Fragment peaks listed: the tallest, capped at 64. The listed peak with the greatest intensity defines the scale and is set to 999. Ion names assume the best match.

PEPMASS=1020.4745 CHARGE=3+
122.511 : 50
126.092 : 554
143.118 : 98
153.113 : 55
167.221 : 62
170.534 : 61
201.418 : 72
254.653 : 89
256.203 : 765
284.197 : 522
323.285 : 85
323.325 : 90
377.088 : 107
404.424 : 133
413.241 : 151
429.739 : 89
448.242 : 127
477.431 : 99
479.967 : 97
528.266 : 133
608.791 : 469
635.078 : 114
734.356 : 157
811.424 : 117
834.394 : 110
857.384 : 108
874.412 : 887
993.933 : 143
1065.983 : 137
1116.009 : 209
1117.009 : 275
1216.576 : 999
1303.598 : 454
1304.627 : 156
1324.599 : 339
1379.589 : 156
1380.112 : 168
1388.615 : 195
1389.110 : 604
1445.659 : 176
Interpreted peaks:
- 448.242: y4
- 874.412: y8
- 1216.576: y12
- 608.791: y12²⁺
- 1303.598: y13
- 1116.009: y22²⁺
- 1388.615: y27²⁺
- 284.197: b2
- 413.241: b3
- 528.266: b4
- 734.356: b13²⁺
- 857.384: y8-NH3
- 1379.589: y27-H2O²⁺
- 1380.112: y27-NH3²⁺
- 811.424: b7-H2O
- 834.394: b15-H2O²⁺
- 143.118: a1
- 256.203: a2
- 1389.110: y27²⁺ iso1
Candidate: [+42.0106]-KLEDSTITGSHQQMSASPSSAPAEEATEK
Posterior probability: 85%
Close rivals: K[+42.0106]LEDSTITGSHQQMSASPSSAPAEEATEK (prob. 5%)
Too few site-determining ions to place the modification firmly.
Modified residues: acetylation on the N-terminus | Formula: C125H203N35O52S | Calculated mass: 3058.4037 Da | Precursor error: -0.7 ppm | Bonds covered: 9 of 28 | Stretches of unproven order: K1-L2, S5-I7, T8-Q13, M14-A16, P18-A21, P22-E25, A26-K29

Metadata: The sample under study is from Homo sapiens. The experiment used HCD for fragmentation.